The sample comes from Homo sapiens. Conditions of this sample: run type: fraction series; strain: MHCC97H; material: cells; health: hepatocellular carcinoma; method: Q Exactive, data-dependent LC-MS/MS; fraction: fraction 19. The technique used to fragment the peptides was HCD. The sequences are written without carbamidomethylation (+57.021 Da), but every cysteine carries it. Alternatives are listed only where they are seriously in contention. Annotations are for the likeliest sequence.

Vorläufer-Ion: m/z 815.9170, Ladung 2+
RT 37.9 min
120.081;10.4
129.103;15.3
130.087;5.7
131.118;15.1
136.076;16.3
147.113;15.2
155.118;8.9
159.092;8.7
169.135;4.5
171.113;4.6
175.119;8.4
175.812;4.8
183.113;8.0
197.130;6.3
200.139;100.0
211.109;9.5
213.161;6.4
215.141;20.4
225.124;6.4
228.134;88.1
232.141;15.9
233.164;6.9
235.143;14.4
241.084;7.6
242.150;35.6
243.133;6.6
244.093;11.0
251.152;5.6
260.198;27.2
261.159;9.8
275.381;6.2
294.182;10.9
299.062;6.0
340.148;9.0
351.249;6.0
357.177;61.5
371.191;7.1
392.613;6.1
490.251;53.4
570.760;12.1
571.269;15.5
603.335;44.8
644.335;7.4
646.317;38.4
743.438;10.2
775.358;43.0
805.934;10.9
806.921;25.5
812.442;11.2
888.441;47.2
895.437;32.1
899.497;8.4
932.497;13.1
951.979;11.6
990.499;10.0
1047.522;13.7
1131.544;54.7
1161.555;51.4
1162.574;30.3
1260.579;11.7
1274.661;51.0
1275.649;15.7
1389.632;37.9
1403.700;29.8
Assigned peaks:
- y1-H2O, 129.103
- y1-NH3, 130.087
- y1, 147.113
- internal TI-H2O, 197.130
- a2, 200.139
- b2-NH3, 211.109
- internal TI, 215.141
- internal LE-H2O, 225.124
- b2, 228.134
- internal LE, 243.133
- y2, 260.198
- b3-NH3, 340.148
- b3, 357.177
- y4, 490.251
- y5, 603.335
- y8, 932.497
- y9, 1047.522
- y10, 1161.555
- y11, 1274.661
- y12, 1403.700
Peptide: NLELNDDTILN(deam)DIK (prob. 0.90)
Mods: deamidation on N11
Formula: C69H115N17O28
Theoretical neutral mass: 1629.8097 Da
Precursor mass error: +5.9 ppm
Explained intensity: 48%
Species: Homo sapiens
Measured neutral mass: 1629.819 Da
Order taken from the database: N1-L2, D7-I9, N11-D12